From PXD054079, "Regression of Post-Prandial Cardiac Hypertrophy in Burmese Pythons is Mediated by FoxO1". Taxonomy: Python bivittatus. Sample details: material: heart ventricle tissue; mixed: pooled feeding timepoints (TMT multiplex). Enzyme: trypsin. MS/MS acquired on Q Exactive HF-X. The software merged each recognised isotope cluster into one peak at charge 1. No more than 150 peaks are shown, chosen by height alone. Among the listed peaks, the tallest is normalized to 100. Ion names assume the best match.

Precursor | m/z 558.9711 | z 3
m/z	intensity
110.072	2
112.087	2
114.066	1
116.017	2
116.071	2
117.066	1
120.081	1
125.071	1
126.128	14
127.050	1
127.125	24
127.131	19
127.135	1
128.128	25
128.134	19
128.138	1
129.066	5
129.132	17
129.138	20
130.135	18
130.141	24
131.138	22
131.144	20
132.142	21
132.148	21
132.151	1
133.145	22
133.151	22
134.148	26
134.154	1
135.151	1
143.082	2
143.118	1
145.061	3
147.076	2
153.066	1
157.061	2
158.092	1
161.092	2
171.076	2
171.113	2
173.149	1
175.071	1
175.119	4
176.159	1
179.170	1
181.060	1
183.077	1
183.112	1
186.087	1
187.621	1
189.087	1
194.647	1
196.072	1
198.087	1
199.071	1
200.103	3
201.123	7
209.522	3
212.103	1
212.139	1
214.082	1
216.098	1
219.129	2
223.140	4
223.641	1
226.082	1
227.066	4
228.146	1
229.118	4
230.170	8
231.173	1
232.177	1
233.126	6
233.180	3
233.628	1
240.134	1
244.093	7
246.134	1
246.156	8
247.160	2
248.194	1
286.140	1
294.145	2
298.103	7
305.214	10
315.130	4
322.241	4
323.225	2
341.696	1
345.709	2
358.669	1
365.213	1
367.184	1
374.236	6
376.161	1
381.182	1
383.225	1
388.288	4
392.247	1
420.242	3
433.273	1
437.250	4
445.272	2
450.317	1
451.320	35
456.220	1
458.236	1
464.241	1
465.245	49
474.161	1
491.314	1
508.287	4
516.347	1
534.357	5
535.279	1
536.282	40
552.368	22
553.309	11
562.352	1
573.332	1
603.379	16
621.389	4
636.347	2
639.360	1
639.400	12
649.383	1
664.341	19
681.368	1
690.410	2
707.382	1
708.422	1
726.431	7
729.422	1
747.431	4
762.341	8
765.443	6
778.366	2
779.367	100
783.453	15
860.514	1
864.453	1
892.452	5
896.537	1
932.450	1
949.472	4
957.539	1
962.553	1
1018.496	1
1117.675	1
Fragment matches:
* 779.367 = b4+
* 465.245 = b1+
* 536.282 = b2+
* 451.320 = y1+
* 134.148 = reporter ion
* 128.128 = reporter ion
* 130.141 = reporter ion
* 127.125 = reporter ion
* 552.368 = y2+
* 133.145 = reporter ion
* 133.151 = reporter ion
* 131.138 = reporter ion
* 132.148 = reporter ion
* 132.142 = reporter ion
* 129.138 = reporter ion
* 131.144 = reporter ion
* 664.341 = b3+
* 127.131 = reporter ion
* 128.134 = reporter ion
* 130.135 = reporter ion
* 129.132 = reporter ion
* 783.453 = y5+
* 126.128 = reporter ion
* 639.400 = y3+
* 305.214 = whole tag
* 762.341 = b4-NH3+
* 726.431 = y4+
* 244.093 = internal QD
* 201.123 = internal DL-CO
* 765.443 = y5-H2O+
* 892.452 = b5+
* 534.357 = y2-H2O+
* 508.287 = a2+
* 437.250 = a1+
* 949.472 = b6+
* 621.389 = y3-H2O+
* 229.118 = internal DL
* 315.130 = internal AQD
* 200.103 = internal AQ
* 145.061 = internal GS
* 636.347 = a3+
* 171.113 = internal LG
* 171.076 = internal ST-H2O
* 161.092 = internal ST-CO
* 157.061 = internal SS-H2O
* 147.076 = internal SS-CO
* 864.453 = a5+
* 286.140 = internal DLG
* 189.087 = internal ST
* 216.098 = internal QD-CO
* 708.422 = y4-H2O+
* 1018.496 = b7-H2O+
* 383.225 = y5-H2O++
* 175.071 = internal SS
* 117.066 = internal GS-CO
* 134.154 = reporter ion
* 896.537 = y6+
* 128.138 = reporter ion
* 932.450 = b6-NH3+
* 127.050 = internal GS-H2O
* 127.135 = reporter ion
* 135.151 = reporter ion
* 143.118 = internal LG-CO
* 132.151 = reporter ion
Match: [+304.2071]-C[+57.0215]AQDLGSSTK[+304.2071] [0.99]
Mass error: +0.7 ppm | Intensity explained: 81% | Backbone bonds with an ion: 9 of 9 | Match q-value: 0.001 | Neutral mass: 1673.891 Da | Order not shown by the fragments: none